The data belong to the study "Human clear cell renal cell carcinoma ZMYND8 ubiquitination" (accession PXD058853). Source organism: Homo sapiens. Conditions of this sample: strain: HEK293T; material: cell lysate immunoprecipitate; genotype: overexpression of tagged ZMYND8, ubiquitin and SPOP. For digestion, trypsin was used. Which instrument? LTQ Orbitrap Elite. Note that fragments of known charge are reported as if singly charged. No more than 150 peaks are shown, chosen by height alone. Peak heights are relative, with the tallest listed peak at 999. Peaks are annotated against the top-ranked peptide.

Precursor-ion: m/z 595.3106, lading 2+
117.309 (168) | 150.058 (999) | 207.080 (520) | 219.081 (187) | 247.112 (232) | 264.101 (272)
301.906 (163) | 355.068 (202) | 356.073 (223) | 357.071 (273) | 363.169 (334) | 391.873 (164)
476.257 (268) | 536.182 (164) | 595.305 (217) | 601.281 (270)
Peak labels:
| m/z | ion |
|---|---|
| 150.058 | y1 |
| 207.080 | y2 |
| 264.101 | y3 |
| 363.169 | y4 |
| 476.257 | y5 |
| 601.281 | b6 |
Call: SDIGEVILVGGM
Confidence in the match: 0.99
Other candidates: none
PTMs: none | Elemental formula: C51H88N12O18S | Monoisotopic mass: 1188.6060 Da | Explained intensity: 57% | Bond coverage: 6 of 11 | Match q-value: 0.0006 | Protein's organism: Homo sapiens | Specificity: one end was not made by the enzyme | Order taken from the database: S1-V6